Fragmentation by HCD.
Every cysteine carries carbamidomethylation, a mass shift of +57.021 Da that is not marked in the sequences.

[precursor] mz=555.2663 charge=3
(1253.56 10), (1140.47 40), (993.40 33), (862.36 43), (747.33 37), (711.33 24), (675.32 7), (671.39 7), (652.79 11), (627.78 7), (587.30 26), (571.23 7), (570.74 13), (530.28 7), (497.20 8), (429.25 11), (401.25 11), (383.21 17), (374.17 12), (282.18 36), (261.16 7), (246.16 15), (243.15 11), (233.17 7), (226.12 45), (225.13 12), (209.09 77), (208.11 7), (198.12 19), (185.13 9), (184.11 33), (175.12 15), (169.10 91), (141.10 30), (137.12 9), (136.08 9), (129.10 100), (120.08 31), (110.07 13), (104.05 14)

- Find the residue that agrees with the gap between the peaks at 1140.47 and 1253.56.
  The residue mass of leucine or isoleucine (L/I) is 113.08, which matches the gap of 113.09.

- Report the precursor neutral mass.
  Computed: 1662.777 Da. Method: (m/z − 1.00728) × 3.

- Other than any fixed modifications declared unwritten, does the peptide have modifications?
  Nope.

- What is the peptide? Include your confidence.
  NKPAIFMDCGFHAR, 0.98

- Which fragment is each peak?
  int(PA) = 169.10, b2-NH3 = 226.12, y7 = 862.36, y9 = 1140.47, y6 = 747.33, int(PAI) = 282.18, y8 = 993.40, immonium F = 120.08, int(PA-CO) = 141.10, y5 = 587.30, y12^2 = 711.33, y3 = 383.21, y2 = 246.16, y1 = 175.12, immonium M = 104.05, immonium H = 110.07, y9^2 = 570.74, b2-H2O = 225.13, y6^2 = 374.17, b2 = 243.15, int(PAIF) = 429.25, y10 = 1253.56, int(AI) = 185.13, y8^2 = 497.20, y4 = 530.28, int(IF) = 261.16, int(IF-CO) = 233.17, b6 = 671.39, int(PAIFMD) = 675.32

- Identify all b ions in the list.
  b2 and b6.

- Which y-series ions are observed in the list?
  y1, y2, y3, y4, y5, y6, y7, y8, y9, y10 and y12.

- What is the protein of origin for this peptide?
  Carboxypeptidase B (CPB1, P15086), residues 165 to 178.

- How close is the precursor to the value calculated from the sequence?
  The calculated m/z comes out at 555.2659, for an error of +0.7 ppm.